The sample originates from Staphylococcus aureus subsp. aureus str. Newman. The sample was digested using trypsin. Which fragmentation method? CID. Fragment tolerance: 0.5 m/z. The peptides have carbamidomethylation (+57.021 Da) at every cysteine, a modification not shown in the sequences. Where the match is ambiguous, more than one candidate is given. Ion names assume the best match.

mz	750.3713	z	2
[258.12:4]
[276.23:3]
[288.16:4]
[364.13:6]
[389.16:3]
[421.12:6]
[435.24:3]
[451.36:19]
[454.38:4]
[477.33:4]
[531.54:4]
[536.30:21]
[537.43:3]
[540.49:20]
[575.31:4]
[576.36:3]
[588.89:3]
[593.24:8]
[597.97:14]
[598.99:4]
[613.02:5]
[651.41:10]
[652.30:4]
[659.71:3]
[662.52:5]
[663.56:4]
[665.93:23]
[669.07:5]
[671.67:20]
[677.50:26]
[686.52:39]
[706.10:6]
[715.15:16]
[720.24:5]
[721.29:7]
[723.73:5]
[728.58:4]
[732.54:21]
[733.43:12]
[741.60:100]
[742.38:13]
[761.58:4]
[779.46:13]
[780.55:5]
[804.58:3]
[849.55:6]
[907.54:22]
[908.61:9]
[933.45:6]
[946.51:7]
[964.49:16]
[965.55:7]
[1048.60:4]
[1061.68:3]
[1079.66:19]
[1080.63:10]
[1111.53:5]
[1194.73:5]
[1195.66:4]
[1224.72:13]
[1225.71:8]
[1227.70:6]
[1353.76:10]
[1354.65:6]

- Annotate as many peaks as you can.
  y2 276.23; y3 389.16; y4 536.30; y5 651.41; y6 779.46; y7 907.54; y7++ 454.38; y9 1079.66; y9++ 540.49; y10 1194.73; y10++ 597.97; y11++ 671.67; y12++ 715.15; b4 421.12; b6 593.24; b7 721.29; b8 849.55; b9 964.49; b10 1111.53; b11 1224.72; b12 1353.76; b12++ 677.50; y2-H2O 258.12; y9-H2O 1061.68; b3-H2O 288.16; b6-H2O 575.31; b9-H2O 946.51; parent-H2O++ 741.60; y4 isotope 537.43; y5 isotope 652.30; y6 isotope 780.55; y7 isotope 908.61; b9 isotope 965.55; y9 isotope 1080.63; y10 isotope 1195.66; b11 isotope 1225.71; b12 isotope 1354.65

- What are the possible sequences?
  ASFDGDKKDFLEK, secure

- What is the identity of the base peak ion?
  The signal at m/z 741.60 is annotated parent-H2O++: the whole peptide after loss of water.

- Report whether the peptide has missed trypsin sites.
  The count is 2, after K7 and K8.

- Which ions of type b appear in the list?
  b4, b6, b7, b8, b9, b10, b11 and b12.

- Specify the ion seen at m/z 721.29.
  That's b7 at m/z 721.29, in other words the first 7 residues (ASFDGDK), charge 1+.